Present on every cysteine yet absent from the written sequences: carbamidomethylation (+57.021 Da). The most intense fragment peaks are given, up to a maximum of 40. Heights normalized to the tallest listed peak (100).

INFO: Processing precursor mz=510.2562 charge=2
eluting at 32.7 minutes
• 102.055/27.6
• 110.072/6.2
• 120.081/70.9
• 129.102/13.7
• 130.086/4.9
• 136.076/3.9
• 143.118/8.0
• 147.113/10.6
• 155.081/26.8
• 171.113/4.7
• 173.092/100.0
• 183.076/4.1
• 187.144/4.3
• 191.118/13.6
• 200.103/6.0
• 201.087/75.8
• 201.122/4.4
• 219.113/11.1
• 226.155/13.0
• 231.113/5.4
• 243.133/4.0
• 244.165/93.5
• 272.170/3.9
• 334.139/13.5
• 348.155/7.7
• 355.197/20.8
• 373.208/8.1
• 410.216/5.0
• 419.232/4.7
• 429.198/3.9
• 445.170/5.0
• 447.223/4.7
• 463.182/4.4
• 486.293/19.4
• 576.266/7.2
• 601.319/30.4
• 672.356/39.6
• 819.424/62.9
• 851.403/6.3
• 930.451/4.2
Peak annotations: 147.11: y1 +K | 244.17: y2 +P | 373.21: y3 +E | 486.29: y4 +I | 601.32: y5 +D | 672.36: y6 +A | 819.42: y7 +F | 410.22: y7^2+ | 201.09: b2 +AQ(+0.98) | 348.16: b3 +F | 129.10: y1-H2O | 130.09: y1-NH3 | 226.16: y2-H2O | 355.20: y3-H2O | 930.45: y8-H2O | 183.08: b2-H2O | 173.09: a2 | 191.12: internal FA-CO | 219.11: internal FA | 243.13: internal IE | 334.14: internal FAD | 429.20: internal ADIE | 447.22: internal FADI | 463.18: internal Q(+0.98)FAD | 102.06: Imm-E | 120.08: Imm-F
Best hit: AQ(+0.98)FADIEPK (99%)
Modified residues: deamidation on Q2
Intensity explained: 87%
From protein: Egl nine homolog 1 (EGLN1, Q9GZT9)
Organism: Homo sapiens
Observed mass: 1018.498 Da

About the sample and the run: The sample was prepared from Homo sapiens. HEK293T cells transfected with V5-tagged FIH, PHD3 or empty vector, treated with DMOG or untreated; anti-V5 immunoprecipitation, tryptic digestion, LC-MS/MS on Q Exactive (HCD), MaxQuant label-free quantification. Sample conditions: strain: HEK293T; medium: DMEM with 10% fetal calf serum and 2 mM glutamine; method: Q Exactive, HCD, label-free. The peptides result from digestion with trypsin. Tandem mass spectra were obtained by HCD.